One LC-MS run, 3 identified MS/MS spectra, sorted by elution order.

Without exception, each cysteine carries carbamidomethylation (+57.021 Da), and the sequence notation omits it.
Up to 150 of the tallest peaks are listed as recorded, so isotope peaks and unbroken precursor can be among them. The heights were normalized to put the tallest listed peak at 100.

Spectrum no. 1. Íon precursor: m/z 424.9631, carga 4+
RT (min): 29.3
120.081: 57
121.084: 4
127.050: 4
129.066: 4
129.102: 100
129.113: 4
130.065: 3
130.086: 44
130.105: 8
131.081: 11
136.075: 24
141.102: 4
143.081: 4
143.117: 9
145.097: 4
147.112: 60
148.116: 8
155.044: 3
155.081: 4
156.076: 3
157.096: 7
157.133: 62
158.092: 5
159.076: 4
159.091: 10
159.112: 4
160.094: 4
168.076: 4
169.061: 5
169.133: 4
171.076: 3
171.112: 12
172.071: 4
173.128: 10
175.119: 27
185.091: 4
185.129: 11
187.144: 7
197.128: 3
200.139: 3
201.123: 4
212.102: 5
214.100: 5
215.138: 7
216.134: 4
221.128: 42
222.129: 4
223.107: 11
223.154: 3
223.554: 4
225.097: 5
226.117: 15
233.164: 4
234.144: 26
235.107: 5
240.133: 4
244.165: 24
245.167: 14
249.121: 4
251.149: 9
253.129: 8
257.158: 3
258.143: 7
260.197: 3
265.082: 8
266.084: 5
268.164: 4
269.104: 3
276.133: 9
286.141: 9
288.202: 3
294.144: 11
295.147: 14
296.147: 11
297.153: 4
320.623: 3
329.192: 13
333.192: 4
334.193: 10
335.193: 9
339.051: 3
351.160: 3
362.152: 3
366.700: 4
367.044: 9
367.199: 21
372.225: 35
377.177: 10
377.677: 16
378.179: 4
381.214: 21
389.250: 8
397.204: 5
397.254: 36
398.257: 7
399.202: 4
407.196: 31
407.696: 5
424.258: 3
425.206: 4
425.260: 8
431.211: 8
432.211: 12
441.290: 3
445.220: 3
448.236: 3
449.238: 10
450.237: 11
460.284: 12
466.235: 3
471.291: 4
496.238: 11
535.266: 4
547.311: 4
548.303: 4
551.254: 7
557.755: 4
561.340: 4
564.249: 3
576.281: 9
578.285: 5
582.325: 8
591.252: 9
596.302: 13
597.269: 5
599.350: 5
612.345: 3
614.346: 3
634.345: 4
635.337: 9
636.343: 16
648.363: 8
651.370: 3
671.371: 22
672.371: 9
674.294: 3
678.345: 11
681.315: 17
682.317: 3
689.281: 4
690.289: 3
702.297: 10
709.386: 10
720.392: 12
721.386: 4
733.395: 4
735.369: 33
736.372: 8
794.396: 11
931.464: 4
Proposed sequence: AIQGATSHHLGQN[Deamidated]FSK (firm, 99%)
Mods: deamidation on N13
Elemental formula: C73H113N23O24
Residues whose order the peaks leave open: A1-I2, Q3-T6, S7-H8, G11-Q12
Peak identities: 147.112 (y1) | 234.144 (y2) | 381.214 (y3) | 496.238 (y4) | 681.315 (y6) | 794.396 (y7) | 931.464 (y8) | 466.235 (y8 2+) | 578.285 (y10 2+) | 185.129 (b2) | 129.102 (y1-H2O) | 130.086 (y1-NH3) | 216.134 (y2-H2O) | 157.133 (a2) | 120.081 (imm. F) | 121.084 (imm. F 13C) | 148.116 (y1 13C) | 682.317 (y6 13C)

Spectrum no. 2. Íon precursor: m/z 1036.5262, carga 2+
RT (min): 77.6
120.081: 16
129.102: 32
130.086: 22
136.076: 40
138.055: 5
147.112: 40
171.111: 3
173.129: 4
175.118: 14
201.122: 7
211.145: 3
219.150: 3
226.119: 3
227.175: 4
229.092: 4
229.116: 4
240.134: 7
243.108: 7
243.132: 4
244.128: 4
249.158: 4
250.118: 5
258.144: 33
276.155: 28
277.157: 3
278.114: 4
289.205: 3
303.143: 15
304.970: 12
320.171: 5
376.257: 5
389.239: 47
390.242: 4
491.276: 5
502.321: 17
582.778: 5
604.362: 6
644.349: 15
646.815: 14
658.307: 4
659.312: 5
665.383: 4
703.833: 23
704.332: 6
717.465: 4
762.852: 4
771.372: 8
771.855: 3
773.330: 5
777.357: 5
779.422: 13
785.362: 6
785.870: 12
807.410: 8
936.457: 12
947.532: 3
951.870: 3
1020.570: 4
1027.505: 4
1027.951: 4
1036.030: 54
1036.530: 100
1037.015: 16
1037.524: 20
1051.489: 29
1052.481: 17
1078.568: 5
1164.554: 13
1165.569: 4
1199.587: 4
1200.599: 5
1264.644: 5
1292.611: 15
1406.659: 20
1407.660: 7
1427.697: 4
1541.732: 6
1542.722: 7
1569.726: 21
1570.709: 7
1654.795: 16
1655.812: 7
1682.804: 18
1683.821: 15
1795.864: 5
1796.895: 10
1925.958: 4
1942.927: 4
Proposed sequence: YRGPGIYEDLQNYILEK with an M+1 precursor (firm, 99%)
Mods: none
Elemental formula: C95H143N23O29
Residues whose order the peaks leave open: Y1-R2, G3-I6
Peak identities: 147.112 (y1) | 276.155 (y2) | 389.239 (y3) | 502.321 (y4) | 665.383 (y5) | 779.422 (y6) | 1020.570 (y8) | 1264.644 (y10) | 1427.697 (y11) | 320.171 (b2) | 644.349 (b6) | 807.410 (b7) | 936.457 (b8) | 1051.489 (b9) | 1164.554 (b10) | 582.778 (b10 2+) | 1292.611 (b11) | 646.815 (b11 2+) | 1406.659 (b12) | 703.833 (b12 2+) | 1569.726 (b13) | 785.362 (b13 2+) | 1682.804 (b14) | 1795.864 (b15) | 129.102 (y1-H2O) | 130.086 (y1-NH3) | 258.144 (y2-H2O) | 303.143 (b2-NH3) | 1541.732 (a13) | 1027.505 (parent-NH3 2+) | 171.111 (internal GI) | 201.122 (internal DL-CO) | 227.175 (internal IL) | 229.116 (internal DL) | 243.108 (internal QN) | 243.132 (internal LE) | 250.118 (internal NY-CO) | 278.114 (internal NY) | 136.076 (imm. Y) | 277.157 (y2 13C) | 390.242 (y3 13C) | 704.332 (b12 2+ 13C) | 785.870 (b13 2+ 13C) | 1407.660 (b12 13C) | 1683.821 (b14 13C)

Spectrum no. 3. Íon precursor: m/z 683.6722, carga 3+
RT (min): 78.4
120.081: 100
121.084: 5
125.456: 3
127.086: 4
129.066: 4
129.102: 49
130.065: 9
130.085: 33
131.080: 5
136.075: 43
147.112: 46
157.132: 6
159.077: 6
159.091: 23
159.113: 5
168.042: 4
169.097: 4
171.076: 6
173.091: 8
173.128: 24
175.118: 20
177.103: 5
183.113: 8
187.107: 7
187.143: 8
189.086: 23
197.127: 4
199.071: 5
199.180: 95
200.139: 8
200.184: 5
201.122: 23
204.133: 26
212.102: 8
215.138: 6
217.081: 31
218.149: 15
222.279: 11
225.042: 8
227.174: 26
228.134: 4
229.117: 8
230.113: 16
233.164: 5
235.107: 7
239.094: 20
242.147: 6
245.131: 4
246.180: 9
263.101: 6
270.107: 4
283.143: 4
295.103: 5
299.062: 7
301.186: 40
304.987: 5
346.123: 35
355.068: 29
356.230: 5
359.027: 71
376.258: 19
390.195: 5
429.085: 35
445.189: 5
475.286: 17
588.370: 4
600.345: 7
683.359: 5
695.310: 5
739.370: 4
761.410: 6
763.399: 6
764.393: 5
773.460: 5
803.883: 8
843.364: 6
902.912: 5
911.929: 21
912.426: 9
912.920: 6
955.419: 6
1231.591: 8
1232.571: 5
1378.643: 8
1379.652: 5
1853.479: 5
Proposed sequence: LLSEEVFDFSSGQITQVK with a sodium ion in place of a proton (+21.982 Da); the site is not settled (good, 90%)
Peak identities: 147.112 (y1) | 246.180 (y2) | 475.286 (y4) | 588.370 (y5) | 773.460 (y7) | 1231.591 (y11) | 1378.643 (y12) | 739.370 (y13 2+) | 803.883 (y14 2+) | 911.929 (y16 2+) | 227.174 (b2) | 129.102 (y1-H2O) | 130.085 (y1-NH3) | 356.230 (y3-H2O) | 902.912 (y16-H2O 2+) | 199.180 (a2) | 346.123 (internal SEE) | 445.189 (internal SEEV) | 120.081 (imm. F) | 121.084 (imm. F 13C) | 200.184 (a2 13C) | 912.426 (y16 2+ 13C) | 912.920 (y16 2+ 13C2) | 1379.652 (y12 13C)

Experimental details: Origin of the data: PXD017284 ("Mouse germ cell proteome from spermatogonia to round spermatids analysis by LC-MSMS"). Origin (species): Mus musculus. Proteomic profiling of mouse male germ cells isolated at nine sub-stages of spermatogenesis, from spermatogonia through meiosis to round spermatids. Each sample's peptides were split into five high-pH fractions and each fraction was analysed three times. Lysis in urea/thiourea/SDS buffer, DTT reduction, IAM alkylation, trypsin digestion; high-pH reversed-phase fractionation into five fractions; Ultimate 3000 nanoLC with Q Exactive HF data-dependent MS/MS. Experimental condition: material: male germ cells; fraction: fraction 3. The digesting enzyme was trypsin. Instrument: Q Exactive HF, HCD.